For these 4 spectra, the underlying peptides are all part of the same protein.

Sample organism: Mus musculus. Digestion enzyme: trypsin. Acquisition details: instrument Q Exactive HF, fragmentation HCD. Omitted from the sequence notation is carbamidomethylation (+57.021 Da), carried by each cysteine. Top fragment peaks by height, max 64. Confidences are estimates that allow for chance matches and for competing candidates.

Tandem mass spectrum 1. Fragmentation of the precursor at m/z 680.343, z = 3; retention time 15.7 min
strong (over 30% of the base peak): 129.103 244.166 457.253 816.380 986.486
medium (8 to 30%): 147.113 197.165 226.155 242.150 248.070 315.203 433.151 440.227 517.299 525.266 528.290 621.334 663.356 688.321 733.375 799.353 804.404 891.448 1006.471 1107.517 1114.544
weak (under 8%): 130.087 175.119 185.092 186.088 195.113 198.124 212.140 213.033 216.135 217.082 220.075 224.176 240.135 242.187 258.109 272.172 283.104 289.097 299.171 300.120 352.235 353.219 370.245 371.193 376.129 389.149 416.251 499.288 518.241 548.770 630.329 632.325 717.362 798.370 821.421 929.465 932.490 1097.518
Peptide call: KLQEMSSKTDSATDTTAPK (very strong, 99%)
Annotated peaks: {"y1-H2O": 129.103, "y1-NH3": 130.087, "y1": 147.113, "b2-H2O": 224.176, "y2-H2O": 226.155, "b2": 242.187, "y2": 244.166, "y3": 315.203, "b3-H2O": 352.235, "b3-NH3": 353.219, "b3": 370.245, "int LQE": 371.193, "int QEM": 389.149, "y4": 416.251, "b4": 499.288, "y5": 517.299, "b5": 630.329, "y6": 632.325, "b6": 717.362, "y7": 733.375, "y9": 891.448, "b8": 932.490, "y10": 1006.471, "y11": 1107.517}

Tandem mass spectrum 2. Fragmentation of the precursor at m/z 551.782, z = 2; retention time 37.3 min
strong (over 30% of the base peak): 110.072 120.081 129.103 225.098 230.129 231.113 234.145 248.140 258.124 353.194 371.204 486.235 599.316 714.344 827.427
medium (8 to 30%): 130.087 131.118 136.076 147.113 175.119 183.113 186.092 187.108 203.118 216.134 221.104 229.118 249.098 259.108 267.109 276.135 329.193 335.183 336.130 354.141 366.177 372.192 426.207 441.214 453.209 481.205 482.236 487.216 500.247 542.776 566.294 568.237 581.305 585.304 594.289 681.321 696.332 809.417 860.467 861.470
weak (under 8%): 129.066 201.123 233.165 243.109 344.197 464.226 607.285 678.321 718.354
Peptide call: QFLDVEHSK (very strong, 99%)
Annotated peaks: {"immonium H": 110.072, "immonium F": 120.081, "y1-H2O": 129.103, "y1-NH3": 130.087, "y1": 147.113, "int LD-CO": 201.123, "y2-H2O": 216.134, "int HS": 225.098, "int LD": 229.118, "y2": 234.145, "a2": 248.140, "int EH-H2O": 249.098, "b2-H2O": 258.124, "b2-NH3": 259.108, "int EH": 267.109, "b2": 276.135, "int EHS-H2O": 336.130, "y3-H2O": 353.194, "int EHS": 354.141, "int VEH": 366.177, "y3": 371.204, "b3-NH3": 372.192, "b7-H2O 2+": 426.207, "int VEHS": 453.209, "int DVEH": 481.205, "y4-H2O": 482.236, "b4-H2O": 486.235, "b4-NH3": 487.216, "y4": 500.247, "p-H2O 2+": 542.776, "y5-H2O": 581.305, "b5-H2O": 585.304, "y5": 599.316, "y6-H2O": 696.332, "y6": 714.344, "y7-H2O": 809.417, "y7": 827.427}
Probable co-eluting peptide: IFRDGEEAGAYDGPR (3+), giving y1 175.119, y3 329.193, y5 607.285, y6 678.321, b6 718.354

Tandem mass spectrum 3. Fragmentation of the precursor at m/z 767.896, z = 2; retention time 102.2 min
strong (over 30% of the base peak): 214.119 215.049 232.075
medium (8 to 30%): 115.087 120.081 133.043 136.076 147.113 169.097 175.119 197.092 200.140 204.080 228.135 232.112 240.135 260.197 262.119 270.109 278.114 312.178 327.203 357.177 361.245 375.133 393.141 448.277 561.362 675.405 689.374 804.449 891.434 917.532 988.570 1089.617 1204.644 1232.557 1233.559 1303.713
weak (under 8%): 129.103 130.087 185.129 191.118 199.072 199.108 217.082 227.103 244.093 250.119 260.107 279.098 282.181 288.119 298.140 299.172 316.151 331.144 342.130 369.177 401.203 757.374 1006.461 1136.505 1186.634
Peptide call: ACVDTALENLSTLK (very strong, 99%)
Annotated peaks: {"y1-H2O": 129.103, "y1-NH3": 130.087, "immonium C(cam)": 133.043, "y1": 147.113, "int AL": 185.129, "int DT-H2O": 199.072, "int NL-CO": 200.140, "a2": 204.080, "int DT": 217.082, "int NL": 228.135, "b2": 232.075, "int CV-CO": 232.112, "int EN": 244.093, "int CV": 260.107, "y2": 260.197, "int DTA-H2O": 270.109, "int DTA": 288.119, "int VDT-H2O": 298.140, "int VDT": 316.151, "b3": 331.144, "int LEN": 357.177, "y3": 361.245, "int CVD": 375.133, "int DTAL": 401.203, "y4": 448.277, "y5": 561.362, "y6": 675.405, "y7": 804.449, "y8": 917.532, "y9": 988.570, "y10": 1089.617, "y11-H2O": 1186.634, "y11": 1204.644, "y12": 1303.713}

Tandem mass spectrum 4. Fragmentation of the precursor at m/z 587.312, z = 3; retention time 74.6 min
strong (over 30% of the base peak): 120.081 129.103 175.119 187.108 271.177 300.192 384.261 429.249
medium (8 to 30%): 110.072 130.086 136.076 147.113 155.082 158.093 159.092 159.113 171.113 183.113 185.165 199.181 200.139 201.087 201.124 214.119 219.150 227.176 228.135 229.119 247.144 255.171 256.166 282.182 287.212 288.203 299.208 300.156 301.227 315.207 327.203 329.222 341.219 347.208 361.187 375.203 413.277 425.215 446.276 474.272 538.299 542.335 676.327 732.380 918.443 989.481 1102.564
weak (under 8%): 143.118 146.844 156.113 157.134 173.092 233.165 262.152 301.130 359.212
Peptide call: MKVAEVLAGEGHLYSR (very strong, 99%)
Annotated peaks: {"immonium H": 110.072, "immonium Y": 136.076, "y1-NH3": 158.093, "y1": 175.119, "y2": 262.152, "int KVA": 299.208, "int VAE": 300.156, "int VLAG": 341.219, "b3": 359.212, "y3": 425.215, "y4": 538.299, "y6": 732.380, "y8": 918.443, "y9": 989.481, "y10": 1102.564}

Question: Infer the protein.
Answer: Fatty acid synthase (Fasn, P19096).